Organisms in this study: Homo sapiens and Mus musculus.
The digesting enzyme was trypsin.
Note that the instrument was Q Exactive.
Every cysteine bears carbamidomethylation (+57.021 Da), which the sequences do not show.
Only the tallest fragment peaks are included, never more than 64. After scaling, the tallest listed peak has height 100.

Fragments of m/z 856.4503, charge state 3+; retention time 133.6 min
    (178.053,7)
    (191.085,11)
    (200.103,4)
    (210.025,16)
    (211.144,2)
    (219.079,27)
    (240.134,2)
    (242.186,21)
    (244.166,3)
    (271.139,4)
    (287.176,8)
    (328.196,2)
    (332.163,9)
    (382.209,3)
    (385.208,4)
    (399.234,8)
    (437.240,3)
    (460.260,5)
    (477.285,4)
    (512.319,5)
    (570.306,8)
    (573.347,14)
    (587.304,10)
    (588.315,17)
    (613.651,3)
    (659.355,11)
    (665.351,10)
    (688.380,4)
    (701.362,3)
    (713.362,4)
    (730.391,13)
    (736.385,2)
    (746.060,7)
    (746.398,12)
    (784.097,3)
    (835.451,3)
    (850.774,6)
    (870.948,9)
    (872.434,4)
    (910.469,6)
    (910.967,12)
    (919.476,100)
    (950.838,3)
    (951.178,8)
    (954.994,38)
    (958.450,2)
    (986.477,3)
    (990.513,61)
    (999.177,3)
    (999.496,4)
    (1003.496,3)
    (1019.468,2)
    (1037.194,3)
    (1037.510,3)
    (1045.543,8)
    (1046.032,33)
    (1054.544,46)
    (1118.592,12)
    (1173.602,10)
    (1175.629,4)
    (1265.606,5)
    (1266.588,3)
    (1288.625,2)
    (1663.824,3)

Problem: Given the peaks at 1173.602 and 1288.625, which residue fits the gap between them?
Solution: The separation is 115.023, consistent with aspartate (D) at residue mass 115.027.

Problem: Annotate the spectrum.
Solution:
- 191.085: a2
- 200.103: int QA
- 211.144: int PI
- 219.079: b2
- 240.134: int AAP
- 242.186: int LK
- 271.139: int QAA
- 287.176: y4++
- 328.196: int KQA
- 332.163: b3
- 399.234: int IRE
- 437.240: int PPIE
- 460.260: b4
- 570.306: b5-H2O
- 573.347: y4
- 587.304: y9++
- 588.315: b5
- 659.355: b6
- 665.351: int PPIELD
- 688.380: y5
- 701.362: y11++
- 713.362: b7-NH3
- 730.391: b7
- 746.060: y19+++
- 746.398: y19+++ 13C
- 850.774: precursor-NH3+++
- 870.948: y14++
- 910.469: y15-H2O++
- 910.967: y15-NH3++
- 919.476: y15++
- 954.994: y16++
- 986.477: y7-NH3
- 990.513: y17++
- 1003.496: y7
- 1045.543: b19-H2O++
- 1046.032: b19-NH3++
- 1054.544: b19++
- 1118.592: y19++
- 1173.602: y9
- 1288.625: y10

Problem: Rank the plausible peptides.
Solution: SMLKQAAPPIELDAVWEDIRER
ID confidence: very strong, 99%
Could also be: n/a